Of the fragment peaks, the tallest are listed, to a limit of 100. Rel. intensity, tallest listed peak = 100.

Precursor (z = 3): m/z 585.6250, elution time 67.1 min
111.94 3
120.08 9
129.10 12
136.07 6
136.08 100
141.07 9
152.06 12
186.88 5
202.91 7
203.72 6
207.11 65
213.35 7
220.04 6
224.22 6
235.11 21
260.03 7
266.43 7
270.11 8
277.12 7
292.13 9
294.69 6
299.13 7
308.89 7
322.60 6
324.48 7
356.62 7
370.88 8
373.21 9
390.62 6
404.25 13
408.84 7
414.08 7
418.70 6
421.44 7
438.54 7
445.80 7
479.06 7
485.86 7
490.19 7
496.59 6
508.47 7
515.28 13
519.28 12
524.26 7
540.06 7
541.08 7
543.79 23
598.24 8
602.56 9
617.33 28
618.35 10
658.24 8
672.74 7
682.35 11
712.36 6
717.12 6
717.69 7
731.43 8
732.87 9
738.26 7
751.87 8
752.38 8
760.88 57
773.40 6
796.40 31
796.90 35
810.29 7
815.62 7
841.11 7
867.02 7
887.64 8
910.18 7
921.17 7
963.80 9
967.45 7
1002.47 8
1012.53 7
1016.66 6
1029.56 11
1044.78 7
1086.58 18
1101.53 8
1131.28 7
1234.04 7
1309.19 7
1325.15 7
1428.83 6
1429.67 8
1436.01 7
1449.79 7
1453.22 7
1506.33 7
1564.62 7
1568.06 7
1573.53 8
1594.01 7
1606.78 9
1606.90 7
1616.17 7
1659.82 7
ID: YAGTEFGPSNLVDKEK
Confidence: confident
Mods: none; Theoretical neutral mass: 1753.8523 Da; Share of listed intensity explained: 48%; Backbone bonds with an ion: 10 of 15; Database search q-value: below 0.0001; Observed mass: 1753.853 Da; Residues the ladder does not order: T4-E5, P8-N10, K14-K16
Assignments:
mz,ion
404.25,y(3)
519.28,y(4)
618.35,y(5)
731.43,y(6)
1029.56,y(9)
515.28,y(9)++
1086.58,y(10)
543.79,y(10)++
617.33,y(11)++
760.88,y(14)++
796.40,y(15)++
235.11,b(2)
292.13,b(3)
129.10,y(1)-H2O
1012.53,y(9)-NH3
751.87,y(14)-H2O++
207.11,a(2)
277.12,int EF
299.13,int PSN
120.08,F immonium
136.08,Y immonium
752.38,y(14)-H2O++ isotope
796.90,y(15)++ isotope

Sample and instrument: Sample species: Chlamydomonas reinhardtii. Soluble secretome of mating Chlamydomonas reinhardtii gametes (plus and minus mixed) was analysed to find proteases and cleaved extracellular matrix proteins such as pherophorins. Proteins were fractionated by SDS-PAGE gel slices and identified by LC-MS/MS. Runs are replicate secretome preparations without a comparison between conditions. The proteins had been digested by trypsin. The peptides were measured on Orbitrap Fusion.